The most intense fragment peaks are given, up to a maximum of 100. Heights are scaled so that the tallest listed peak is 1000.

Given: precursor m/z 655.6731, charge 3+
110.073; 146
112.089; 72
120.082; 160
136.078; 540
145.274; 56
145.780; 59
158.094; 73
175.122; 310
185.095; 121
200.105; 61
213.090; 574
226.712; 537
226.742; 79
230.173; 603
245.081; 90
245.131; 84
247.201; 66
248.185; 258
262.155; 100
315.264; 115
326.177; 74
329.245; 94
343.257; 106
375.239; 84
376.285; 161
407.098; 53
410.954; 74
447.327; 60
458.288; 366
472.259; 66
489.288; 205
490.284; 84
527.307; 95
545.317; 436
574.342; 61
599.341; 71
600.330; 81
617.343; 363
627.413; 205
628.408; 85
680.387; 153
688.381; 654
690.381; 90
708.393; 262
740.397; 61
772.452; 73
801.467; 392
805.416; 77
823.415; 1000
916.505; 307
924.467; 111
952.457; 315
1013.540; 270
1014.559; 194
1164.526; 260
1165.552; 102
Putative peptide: (+229.16)-IDSYDEPDLAQNLSR
Posterior probability: 0.99
Runners-up: nothing close
Mods: a TMT 6/10/11-plex tag on the N-terminus; Monoisotopic mass: 1963.9690 Da; Precursor neutral mass: 1963.997 Da; Stretches of unproven order: none
What each peak is: 112.089 -> immonium R-NH3, 136.078 -> immonium Y, 158.094 -> y1-NH3, 175.122 -> y1, 185.095 -> internal PD-CO, 200.105 -> internal AQ, 213.090 -> internal PD, 230.173 -> cleaved tag, 245.081 -> internal DE, 245.131 -> y2-NH3, 262.155 -> y2, 315.264 -> a1, 326.177 -> internal PDL, 343.257 -> b1, 375.239 -> y3, 458.288 -> b2, 472.259 -> y4-NH3, 489.288 -> y4, 490.284 -> y4 isotope, 527.307 -> b3-H2O, 545.317 -> b3, 599.341 -> y5-H2O, 600.330 -> y5-NH3, 617.343 -> y5, 680.387 -> a4, 688.381 -> y6, 690.381 -> b4-H2O, 708.393 -> b4, 801.467 -> y7, 805.416 -> b5-H2O, 823.415 -> b5, 916.505 -> y8, 924.467 -> a6, 952.457 -> b6, 1013.540 -> y9, 1014.559 -> y9 isotope, 1164.526 -> b8

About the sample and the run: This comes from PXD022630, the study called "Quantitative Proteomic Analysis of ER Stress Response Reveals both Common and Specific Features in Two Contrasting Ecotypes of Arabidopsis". This sample is of Arabidopsis thaliana origin. The study compares the proteome response to endoplasmic reticulum stress, induced by tunicamycin, in seedlings of two Arabidopsis ecotypes (Col and Ler) differing in stress sensitivity, with a bzip28 bzip60 double mutant in the Col background as a further control. Untreated and treated seedlings were analysed in three biological replicates using TMT isobaric labelling, so each run holds a mix of conditions. Whole 9-day-old seedlings treated 12 h with 5 µg/mL tunicamycin or untreated; urea lysis, TCA precipitation, trypsin digestion, TMT labelling, high-pH reverse-phase fractionation, nanoLC-MS/MS on Q Exactive Plus. Digestion: trypsin. The fragmentation method was HCD.